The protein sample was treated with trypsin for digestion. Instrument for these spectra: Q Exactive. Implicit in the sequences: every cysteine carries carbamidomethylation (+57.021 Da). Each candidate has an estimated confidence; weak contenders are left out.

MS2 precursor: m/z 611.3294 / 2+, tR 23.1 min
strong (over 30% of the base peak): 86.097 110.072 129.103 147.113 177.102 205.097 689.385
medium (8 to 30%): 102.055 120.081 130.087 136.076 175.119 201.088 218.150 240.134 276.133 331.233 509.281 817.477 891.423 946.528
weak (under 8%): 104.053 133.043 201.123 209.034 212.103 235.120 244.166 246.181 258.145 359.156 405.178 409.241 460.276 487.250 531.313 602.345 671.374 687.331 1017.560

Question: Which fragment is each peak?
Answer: y1 (147.113) | y2 (218.150) | y3 (331.233) | y4 (460.276) | y5 (531.313) | y6 (602.345) | y7 (689.385) | y8 (817.477) | y8 2+ (409.241) | y9 (946.528) | y10 (1017.560) | y10 2+ (509.281) | b2 (205.097) | b3 (276.133) | b4 (405.178) | b9 (891.423) | y1-H2O (129.103) | y1-NH3 (130.087) | y2-NH3 (201.123) | y7-H2O (671.374) | a2 (177.102) | internal AE (201.088) | internal EK-H2O (240.134) | internal EK (258.145) | internal SAAE (359.156) | imm L/I (86.097) | imm E (102.055) | imm F (120.081)

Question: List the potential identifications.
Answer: GFAEKSAAEIAK 99%

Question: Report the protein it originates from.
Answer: fumarate hydratase (M513_11547, A0A085LRI7), residues 1369 to 1380 (other genes whose proteins hold it: 1).

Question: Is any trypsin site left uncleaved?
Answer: Missed cleavage count: 1; located after K5.